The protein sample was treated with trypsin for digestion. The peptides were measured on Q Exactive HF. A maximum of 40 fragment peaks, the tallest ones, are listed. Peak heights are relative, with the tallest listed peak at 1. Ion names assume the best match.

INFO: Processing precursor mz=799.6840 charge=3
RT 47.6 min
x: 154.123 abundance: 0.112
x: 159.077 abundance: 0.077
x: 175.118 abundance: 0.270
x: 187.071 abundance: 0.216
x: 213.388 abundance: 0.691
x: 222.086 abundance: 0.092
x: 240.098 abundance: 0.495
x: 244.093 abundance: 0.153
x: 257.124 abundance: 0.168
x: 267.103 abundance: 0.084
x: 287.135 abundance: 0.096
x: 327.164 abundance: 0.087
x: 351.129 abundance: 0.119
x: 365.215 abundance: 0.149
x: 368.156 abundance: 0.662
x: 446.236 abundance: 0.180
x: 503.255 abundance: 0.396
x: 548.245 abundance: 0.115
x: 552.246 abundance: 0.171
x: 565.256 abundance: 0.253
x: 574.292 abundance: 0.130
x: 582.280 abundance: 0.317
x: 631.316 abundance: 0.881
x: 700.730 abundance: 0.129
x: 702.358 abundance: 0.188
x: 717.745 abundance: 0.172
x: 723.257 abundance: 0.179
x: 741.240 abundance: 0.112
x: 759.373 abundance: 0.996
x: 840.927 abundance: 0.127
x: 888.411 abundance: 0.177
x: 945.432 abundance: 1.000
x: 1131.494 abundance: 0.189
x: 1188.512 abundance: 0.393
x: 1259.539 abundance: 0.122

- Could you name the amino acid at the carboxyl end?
  R, arginine.

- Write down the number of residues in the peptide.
  Residue count: 27.

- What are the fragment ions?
  y1 175.12
y4 446.24
y5 503.26
y6 574.29
y7 631.32
y8 702.36
y9 759.37
y10 888.41
y11 945.43
y13 1131.49
y14 1188.51
y15 1259.54
b2 240.10
b3 368.16
y2-NH3 287.14
b2-H2O 222.09
b3-NH3 351.13
b5-H2O 548.25
int. TG 159.08
int. DA 187.07
int. DAG 244.09
int. QQ 257.12
int. QPT 327.16

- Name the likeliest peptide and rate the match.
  {"[-17.0265]-QQQPTGANGASDAGGEGEGAGAGAAER": "almost certain"}

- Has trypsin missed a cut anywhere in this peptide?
  Count: 0.